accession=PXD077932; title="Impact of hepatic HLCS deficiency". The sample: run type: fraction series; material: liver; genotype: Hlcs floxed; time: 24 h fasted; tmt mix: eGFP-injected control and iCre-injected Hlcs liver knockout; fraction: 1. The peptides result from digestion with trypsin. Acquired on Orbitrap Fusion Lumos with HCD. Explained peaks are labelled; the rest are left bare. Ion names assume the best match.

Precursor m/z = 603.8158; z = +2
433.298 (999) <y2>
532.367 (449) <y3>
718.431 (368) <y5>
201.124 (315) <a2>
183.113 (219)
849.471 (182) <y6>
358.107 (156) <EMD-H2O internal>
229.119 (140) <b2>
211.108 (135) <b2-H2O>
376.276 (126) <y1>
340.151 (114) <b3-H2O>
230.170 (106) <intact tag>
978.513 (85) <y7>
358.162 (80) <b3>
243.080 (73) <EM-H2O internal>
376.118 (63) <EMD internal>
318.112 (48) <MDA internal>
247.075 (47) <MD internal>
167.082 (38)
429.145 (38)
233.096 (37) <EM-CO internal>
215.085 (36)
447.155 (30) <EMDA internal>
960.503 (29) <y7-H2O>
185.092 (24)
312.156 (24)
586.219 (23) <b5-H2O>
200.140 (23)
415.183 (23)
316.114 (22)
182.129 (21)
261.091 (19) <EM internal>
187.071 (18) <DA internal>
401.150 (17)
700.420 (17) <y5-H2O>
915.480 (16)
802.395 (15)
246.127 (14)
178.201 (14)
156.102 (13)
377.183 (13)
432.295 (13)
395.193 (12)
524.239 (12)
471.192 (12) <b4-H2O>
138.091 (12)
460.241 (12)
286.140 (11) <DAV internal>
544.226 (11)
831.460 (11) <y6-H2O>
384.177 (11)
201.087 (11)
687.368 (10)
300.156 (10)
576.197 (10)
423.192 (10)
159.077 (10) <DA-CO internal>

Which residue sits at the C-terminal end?
K (lysine).

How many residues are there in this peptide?
It contains 9 residues.

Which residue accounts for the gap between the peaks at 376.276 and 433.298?
Spacing 57.022 -> glycine (G), residue mass 57.021.

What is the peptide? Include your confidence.
EVEMDAVGK[+229.1629], 99%